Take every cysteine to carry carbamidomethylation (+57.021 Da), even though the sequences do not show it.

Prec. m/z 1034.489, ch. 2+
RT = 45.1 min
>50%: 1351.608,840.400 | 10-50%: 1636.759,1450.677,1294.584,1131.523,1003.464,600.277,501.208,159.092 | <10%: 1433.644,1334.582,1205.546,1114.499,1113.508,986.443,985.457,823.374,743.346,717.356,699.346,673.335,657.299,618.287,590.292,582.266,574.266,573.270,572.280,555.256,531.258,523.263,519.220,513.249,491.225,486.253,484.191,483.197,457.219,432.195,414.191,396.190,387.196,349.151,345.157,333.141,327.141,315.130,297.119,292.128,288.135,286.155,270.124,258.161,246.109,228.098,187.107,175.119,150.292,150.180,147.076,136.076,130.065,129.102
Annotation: 147.076 -> y1; 523.263 -> y4; 743.346 -> y6; 840.400 -> y7; 1003.464 -> y8; 1131.523 -> y9; 1294.584 -> y10; 1351.608 -> y11; 1450.677 -> y12; 1636.759 -> y13; 187.107 -> b2; 618.287 -> b6; 717.356 -> b7; 292.128 -> y2-H2O; 349.151 -> y3-H2O; 823.374 -> y7-NH3; 986.443 -> y8-NH3; 1114.499 -> y9-NH3; 1334.582 -> y11-NH3; 1433.644 -> y12-NH3; 600.277 -> b6-H2O; 699.346 -> b7-H2O; 590.292 -> a6; 228.098 -> internal SGT-H2O; 246.109 -> internal SGT; 258.161 -> internal WV-CO; 270.124 -> internal TW-H2O; 286.155 -> internal WV; 288.135 -> internal TW; 333.141 -> internal SSGT; 345.157 -> internal GTW; 136.076 -> Y immonium; 159.092 -> W immonium
Rank 1: VSSGTWVGYQYPGYRGYQ
ID confidence: almost certain
PTMs: none | Intensity explained: 77% | Backbone bonds with an ion: 11 of 17 | Cleavage: one end was not made by the enzyme

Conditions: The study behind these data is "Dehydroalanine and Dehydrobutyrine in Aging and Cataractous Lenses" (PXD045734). The origin of the sample is Homo sapiens. Enzymatic digestion was performed using trypsin. The instrument in this experiment was Q Exactive; ions were fragmented by HCD.